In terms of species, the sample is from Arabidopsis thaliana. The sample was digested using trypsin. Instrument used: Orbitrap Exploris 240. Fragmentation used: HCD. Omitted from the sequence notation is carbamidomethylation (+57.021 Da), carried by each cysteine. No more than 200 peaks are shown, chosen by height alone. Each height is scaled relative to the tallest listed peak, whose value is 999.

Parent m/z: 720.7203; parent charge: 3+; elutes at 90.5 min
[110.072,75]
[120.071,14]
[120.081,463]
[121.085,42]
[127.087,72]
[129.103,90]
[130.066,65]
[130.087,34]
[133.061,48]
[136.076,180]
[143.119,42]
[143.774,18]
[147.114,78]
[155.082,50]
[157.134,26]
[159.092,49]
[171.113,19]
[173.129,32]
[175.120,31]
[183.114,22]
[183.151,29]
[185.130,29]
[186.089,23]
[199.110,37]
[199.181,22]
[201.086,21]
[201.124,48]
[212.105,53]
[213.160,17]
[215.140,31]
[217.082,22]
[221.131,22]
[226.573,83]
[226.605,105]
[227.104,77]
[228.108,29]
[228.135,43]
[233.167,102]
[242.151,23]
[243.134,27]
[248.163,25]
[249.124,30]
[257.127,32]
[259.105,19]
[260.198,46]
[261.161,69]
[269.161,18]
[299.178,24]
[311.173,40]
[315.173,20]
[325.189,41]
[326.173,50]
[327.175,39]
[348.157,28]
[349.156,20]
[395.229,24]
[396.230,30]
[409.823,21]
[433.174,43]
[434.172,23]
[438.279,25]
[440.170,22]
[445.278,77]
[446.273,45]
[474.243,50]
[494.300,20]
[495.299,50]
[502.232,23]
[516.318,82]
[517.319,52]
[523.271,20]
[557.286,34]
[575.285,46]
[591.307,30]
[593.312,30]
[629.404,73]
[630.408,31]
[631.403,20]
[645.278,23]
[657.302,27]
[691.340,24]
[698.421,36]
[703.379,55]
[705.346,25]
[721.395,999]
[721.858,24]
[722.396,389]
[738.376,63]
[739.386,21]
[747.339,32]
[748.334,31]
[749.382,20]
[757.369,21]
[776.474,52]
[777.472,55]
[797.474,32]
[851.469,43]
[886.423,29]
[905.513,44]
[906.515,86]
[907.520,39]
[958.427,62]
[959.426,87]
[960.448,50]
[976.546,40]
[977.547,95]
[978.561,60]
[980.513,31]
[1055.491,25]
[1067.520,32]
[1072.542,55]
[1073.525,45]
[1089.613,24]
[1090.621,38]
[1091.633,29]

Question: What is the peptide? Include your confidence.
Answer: ISNPYGDPNILAEFIAGQLK
Estimated probability: 0.99
Alternatives: none close

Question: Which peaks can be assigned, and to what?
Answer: 120.081 -> imm F, 136.076 -> imm Y, 129.103 -> y1-H2O, 516.318 -> y5, 147.114 -> y1, 445.278 -> y4, 629.404 -> y6, 958.427 -> b9, 517.319 -> y5+i, 776.474 -> y7, 201.124 -> b2, 260.198 -> y2, 575.285 -> b5, 905.513 -> y8, 433.174 -> internal PYGD, 121.085 -> imm F+i, 325.189 -> internal PNI, 976.546 -> y9, 130.087 -> y1-NH3, 747.339 -> b7, 173.129 -> a2, 257.127 -> internal AGQ, 980.513 -> y18²⁺, 630.408 -> y6+i, 348.157 -> internal AEF, 1089.613 -> y10, 242.151 -> internal IAG, 183.114 -> b2-H2O, 315.173 -> b3

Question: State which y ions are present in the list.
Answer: y1, y2, y4, y5, y6, y7, y8, y9, y10 and y18.

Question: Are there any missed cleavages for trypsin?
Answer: No missed cleavages.